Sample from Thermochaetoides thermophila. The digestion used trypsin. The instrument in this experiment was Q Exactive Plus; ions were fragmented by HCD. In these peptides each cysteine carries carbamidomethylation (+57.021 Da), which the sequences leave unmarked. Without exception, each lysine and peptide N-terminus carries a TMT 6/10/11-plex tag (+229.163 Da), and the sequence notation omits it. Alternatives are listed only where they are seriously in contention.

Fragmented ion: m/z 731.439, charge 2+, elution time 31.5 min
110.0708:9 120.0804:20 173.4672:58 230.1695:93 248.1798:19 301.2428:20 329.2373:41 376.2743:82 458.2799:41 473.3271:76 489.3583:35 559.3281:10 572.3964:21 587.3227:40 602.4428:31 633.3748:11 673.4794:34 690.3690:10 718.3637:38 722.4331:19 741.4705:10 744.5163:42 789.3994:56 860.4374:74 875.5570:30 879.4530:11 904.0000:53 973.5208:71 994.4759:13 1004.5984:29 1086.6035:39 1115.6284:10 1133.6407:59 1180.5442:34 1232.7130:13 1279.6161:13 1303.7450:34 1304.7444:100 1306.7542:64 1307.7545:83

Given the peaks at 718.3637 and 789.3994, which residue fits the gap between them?
For a gap of 71.0357, the match is alanine (A), with residue mass 71.0371.

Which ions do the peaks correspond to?
230.1695: whole tag | 376.2743: y1 | 860.4374: b6 | 973.5208: b7 | 1133.6407: y8 | 789.3994: b5 | 744.5163: y5 | 329.2373: b1 | 458.2799: b2 | 587.3227: b3 | 1086.6035: b8 | 718.3637: b4 | 489.3583: y2 | 673.4794: y4 | 602.4428: y3 | 875.5570: y6 | 1004.5984: y7 | 301.2428: a1 | 722.4331: precursor-H2O 2+ | 559.3281: a3 | 1115.6284: y8-H2O | 690.3690: a4

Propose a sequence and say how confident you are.
VEEMAALLK - 0.99

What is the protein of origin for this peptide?
N(6)-L-threonylcarbamoyladenine synthase (CTHT_0067740, G0SGV8, Chaetomium thermophilum), residues 230 to 238.

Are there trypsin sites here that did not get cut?
None were missed.